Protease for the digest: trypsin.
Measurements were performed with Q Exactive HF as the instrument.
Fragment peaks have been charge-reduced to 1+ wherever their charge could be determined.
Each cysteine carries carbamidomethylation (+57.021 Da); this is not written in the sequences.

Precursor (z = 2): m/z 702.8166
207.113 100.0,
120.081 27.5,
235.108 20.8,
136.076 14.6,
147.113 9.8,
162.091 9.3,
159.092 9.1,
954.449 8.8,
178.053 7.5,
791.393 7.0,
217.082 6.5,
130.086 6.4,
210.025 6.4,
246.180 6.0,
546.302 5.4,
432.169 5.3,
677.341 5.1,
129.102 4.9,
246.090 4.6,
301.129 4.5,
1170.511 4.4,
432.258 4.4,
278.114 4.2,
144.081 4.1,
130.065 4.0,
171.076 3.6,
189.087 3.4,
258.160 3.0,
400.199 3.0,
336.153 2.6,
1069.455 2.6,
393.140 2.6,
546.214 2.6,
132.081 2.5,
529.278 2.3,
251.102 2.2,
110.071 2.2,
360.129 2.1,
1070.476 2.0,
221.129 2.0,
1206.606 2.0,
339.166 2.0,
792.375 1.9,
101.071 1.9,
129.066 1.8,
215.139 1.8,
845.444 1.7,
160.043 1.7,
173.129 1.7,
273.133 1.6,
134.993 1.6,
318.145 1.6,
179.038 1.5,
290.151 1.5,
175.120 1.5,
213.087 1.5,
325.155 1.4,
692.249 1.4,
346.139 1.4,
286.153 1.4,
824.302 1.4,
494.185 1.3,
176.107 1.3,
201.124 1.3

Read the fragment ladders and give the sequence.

The precursor is at m/z 702.8166, its charge is 2+, and its neutral mass is 1403.619 Da.

From a start of water plus a proton (19.018), the y ions read from the C-terminal end:
y1 147.113: +128.095 = K
y2 246.180: +99.067 = V
y3 432.258: +186.078 = W
y4 546.302: +114.044 = N
y5 677.341: +131.039 = M
y6 791.393: +114.052 = N
y7 954.449: +163.056 = Y
y9 1170.511: +216.062 = a gap, perhaps D + T, or E + S
From the last y ion up to MH+: 234.11 = a gap, perhaps A + Y, or F + S, or H + P

b-ion series, N-terminus onward, starting at 1.007 (a proton):
b2 235.108: +234.101 = a gap, perhaps A + Y, or F + S, or H + P
b3 336.153: +101.045 = T

The complement of y 954.449 lies 115.03 from b 336.153: D

That gives {234.101}TDYNMNWVK; these steps do not settle the rest.

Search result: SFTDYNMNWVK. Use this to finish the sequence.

Gap 234.101 -> SF (234.100)
Calculated mass 1403.618 Da; observed 1403.619 Da.

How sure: very high
Labelled peaks: 120.08 is F immonium; 129.10 is y1-H2O; 130.09 is y1-NH3; 136.08 is Y immonium; 147.11 is y1; 159.09 is W immonium; 189.09 is internal-TD-CO; 207.11 is a2; 217.08 is internal-TD; 235.11 is b2; 246.09 is internal-NM; 246.18 is y2; 258.16 is internal-WV-CO; 273.13 is internal-NW-CO; 278.11 is internal-YN; 286.15 is internal-WV; 301.13 is internal-NW; 318.15 is b3-H2O; 336.15 is b3; 393.14 is internal-DYN; 400.20 is internal-NWV; 432.17 is internal-MNW; 432.26 is y3; 494.19 is internal-TDYN; 529.28 is y4-NH3; 546.21 is internal-NMNW; 546.30 is y4; 677.34 is y5; 791.39 is y6; 954.45 is y7; 1170.51 is y9